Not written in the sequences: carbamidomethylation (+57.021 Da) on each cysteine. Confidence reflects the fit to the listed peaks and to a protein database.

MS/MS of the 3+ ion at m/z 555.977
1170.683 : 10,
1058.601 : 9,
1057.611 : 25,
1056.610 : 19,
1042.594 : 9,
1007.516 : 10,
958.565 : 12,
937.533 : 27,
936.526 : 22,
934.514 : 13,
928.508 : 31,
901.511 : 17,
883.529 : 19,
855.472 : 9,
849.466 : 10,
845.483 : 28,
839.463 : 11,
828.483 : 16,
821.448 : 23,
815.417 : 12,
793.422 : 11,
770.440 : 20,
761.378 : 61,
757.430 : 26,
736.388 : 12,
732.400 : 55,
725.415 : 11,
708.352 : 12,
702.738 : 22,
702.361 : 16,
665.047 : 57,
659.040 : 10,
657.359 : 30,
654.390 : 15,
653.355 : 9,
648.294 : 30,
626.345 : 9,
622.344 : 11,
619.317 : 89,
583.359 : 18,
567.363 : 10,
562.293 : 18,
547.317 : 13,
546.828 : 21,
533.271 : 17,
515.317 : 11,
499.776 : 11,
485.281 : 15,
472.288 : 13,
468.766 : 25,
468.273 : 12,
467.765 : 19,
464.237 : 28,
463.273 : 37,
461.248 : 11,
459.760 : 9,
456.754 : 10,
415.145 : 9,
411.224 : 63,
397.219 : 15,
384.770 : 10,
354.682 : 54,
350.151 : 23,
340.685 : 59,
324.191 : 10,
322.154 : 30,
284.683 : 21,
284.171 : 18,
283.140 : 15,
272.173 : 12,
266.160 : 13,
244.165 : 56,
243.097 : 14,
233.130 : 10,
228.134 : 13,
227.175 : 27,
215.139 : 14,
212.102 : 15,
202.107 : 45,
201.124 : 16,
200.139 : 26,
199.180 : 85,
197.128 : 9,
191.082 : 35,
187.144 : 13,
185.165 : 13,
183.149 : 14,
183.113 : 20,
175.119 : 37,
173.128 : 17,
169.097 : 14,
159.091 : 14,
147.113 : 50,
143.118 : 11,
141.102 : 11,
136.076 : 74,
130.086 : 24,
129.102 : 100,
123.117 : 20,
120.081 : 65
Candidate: [Acetyl]-QRHPFLLLGTTANR
Est. probability: 65%
Next best: none of these - 35%
Peak annotations:
immonium F 120.081
y1 175.119
b5++ 354.682
b6++ 411.224
y4 461.248
b3 464.237
b7++ 467.765
y5 562.293
y6 619.317
b5 708.352
y7 732.400
b6 821.448
y8 845.483
b7 934.514
y9 958.565

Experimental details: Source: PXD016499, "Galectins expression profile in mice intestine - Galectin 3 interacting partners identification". The biological source of the sample is Mus musculus. Recorded for this sample: strain: C57BL/6; material: jejunum enterocytes. Proteolytic enzyme: trypsin. Peptide fragmentation: HCD.